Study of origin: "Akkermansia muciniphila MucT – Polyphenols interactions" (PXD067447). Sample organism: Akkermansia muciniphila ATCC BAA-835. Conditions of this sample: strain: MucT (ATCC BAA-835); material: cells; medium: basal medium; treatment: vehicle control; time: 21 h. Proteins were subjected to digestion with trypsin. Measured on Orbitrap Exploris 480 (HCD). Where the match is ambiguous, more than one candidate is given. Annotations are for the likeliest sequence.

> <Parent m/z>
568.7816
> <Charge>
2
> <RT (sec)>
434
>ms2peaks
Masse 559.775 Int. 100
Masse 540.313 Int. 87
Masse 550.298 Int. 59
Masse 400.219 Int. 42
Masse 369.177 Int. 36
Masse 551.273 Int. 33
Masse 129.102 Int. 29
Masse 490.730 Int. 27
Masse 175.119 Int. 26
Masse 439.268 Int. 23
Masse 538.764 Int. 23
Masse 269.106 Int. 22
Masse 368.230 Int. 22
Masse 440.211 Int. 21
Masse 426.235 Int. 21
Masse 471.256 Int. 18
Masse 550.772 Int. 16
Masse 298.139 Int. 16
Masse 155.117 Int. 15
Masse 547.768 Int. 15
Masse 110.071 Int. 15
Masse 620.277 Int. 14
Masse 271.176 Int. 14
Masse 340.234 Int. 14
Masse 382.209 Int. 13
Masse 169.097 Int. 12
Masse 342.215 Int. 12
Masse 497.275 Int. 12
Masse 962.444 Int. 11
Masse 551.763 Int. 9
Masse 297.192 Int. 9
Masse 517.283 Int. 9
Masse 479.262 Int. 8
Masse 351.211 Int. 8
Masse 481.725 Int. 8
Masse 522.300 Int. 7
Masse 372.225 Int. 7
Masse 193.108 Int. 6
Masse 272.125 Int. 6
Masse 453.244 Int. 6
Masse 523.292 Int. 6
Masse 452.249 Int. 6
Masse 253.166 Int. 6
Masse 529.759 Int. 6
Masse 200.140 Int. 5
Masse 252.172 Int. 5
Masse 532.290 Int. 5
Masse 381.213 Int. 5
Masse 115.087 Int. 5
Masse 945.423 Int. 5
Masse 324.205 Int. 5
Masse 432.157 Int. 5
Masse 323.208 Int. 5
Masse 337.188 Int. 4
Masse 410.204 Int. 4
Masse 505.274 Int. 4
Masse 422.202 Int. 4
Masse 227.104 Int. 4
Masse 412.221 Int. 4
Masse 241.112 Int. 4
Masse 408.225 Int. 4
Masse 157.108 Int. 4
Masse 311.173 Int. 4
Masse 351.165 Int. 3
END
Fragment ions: 175.119 y1, 517.283 y4, 620.277 b6, 962.444 b9, 481.725 b9^2+, 157.108 y1-H2O, 351.165 y6-H2O^2+, 945.423 b9-NH3, 559.775 p-H2O^2+
Likeliest peptide: GGFRSDRGER
Estimated probability: 0.60
Precursor neutral mass: 1135.549 Da